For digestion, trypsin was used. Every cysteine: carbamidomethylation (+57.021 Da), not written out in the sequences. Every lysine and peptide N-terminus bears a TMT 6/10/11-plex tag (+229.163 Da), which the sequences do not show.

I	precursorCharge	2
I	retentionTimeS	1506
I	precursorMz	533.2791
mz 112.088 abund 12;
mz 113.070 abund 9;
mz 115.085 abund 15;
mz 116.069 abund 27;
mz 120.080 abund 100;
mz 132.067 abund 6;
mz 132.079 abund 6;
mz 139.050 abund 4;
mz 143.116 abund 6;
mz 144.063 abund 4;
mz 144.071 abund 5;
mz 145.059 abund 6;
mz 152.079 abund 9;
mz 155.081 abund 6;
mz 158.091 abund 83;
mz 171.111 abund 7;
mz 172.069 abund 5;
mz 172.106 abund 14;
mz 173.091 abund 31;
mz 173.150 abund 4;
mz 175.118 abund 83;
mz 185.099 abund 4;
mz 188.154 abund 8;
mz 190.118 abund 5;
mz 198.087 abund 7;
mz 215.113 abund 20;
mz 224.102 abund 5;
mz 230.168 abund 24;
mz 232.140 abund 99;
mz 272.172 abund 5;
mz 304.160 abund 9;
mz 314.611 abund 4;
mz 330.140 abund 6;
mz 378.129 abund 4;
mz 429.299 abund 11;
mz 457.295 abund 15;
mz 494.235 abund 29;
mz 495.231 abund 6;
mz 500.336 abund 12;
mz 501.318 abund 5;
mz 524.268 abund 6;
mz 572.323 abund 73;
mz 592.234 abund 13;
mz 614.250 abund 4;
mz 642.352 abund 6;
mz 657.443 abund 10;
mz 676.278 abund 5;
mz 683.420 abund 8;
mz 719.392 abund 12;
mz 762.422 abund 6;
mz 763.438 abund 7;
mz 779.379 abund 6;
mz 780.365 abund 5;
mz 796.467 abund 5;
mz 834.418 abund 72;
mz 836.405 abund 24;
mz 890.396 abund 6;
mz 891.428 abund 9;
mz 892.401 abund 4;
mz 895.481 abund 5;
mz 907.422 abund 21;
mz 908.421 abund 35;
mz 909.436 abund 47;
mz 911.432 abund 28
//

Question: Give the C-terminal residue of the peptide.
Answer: R, arginine.

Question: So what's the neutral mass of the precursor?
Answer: A neutral mass of 1064.544 Da follows from (m/z − 1.00728) × 2.

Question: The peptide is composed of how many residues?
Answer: Its length is 8 residues.

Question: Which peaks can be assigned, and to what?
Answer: imm. R-NH3 (112.088), imm. F (120.080), int(GL-CO) (143.116), y1-NH3 (158.091), int(GL) (171.111), y1 (175.118), y2-NH3 (215.113), cleaved tag (230.168), y2 (232.140), y3-NH3 (330.140), int(DFD) (378.129), a3 (429.299), b3 (457.295), y4 (494.235), precursor-H2O^2 (524.268), b4 (572.323), y5-NH3 (592.234), b5 (719.392), b6 (834.418)

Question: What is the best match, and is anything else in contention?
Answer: GGLDFDGR
Confidence: 95%

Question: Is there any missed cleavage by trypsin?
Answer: Missed cleavages: none.

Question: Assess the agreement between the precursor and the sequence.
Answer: The error is -1.6 ppm, given a calculated m/z of 533.2800.

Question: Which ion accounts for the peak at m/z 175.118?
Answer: Peak m/z 175.118 -> y1: the last residue (R), charge 1+.

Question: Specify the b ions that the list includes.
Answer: b3, b4, b5 and b6.